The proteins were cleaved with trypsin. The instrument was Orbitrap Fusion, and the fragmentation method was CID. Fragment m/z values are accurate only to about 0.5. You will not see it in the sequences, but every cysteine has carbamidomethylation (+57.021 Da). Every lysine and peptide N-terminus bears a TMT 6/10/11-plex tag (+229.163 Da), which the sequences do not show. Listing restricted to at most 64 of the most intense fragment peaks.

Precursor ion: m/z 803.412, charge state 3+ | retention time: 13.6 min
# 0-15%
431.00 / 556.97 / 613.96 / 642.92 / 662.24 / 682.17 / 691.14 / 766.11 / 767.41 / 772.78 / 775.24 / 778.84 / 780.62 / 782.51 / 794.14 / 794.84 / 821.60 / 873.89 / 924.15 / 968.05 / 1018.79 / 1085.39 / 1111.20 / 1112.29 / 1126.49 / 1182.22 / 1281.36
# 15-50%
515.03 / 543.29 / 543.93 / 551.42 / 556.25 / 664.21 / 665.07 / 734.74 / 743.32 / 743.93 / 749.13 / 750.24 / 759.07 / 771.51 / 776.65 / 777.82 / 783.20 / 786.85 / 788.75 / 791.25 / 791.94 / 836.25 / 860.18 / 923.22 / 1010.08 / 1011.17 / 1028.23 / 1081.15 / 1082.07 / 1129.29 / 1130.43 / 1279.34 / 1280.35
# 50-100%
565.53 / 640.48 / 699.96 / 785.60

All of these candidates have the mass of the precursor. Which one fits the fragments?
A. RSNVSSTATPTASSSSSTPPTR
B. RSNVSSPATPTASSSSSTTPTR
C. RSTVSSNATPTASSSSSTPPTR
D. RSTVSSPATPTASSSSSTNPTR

Option: B; peptide: RSNVSSPATPTASSSSSTTPTR. b and y ions with a match: 6 for A, 25 for B, 3 for C and 3 for D.

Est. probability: 0.99
Assigned peaks:
662.24  y6
749.13  y7
836.25  y8
923.22  y9
1010.08  y10
1081.15  y11
1182.22  y12
1279.34  y13
640.48  y13 2+
860.18  b6
1028.23  b8
515.03  b8 2+
1129.29  b9
565.53  b9 2+
664.21  b11 2+
699.96  b12 2+
743.32  b13 2+
786.85  b14 2+
873.89  b16 2+
968.05  b18 2+ or y20 2+
924.15  y9 isotope
1011.17  y10 isotope
1082.07  y11 isotope
1130.43  b9 isotope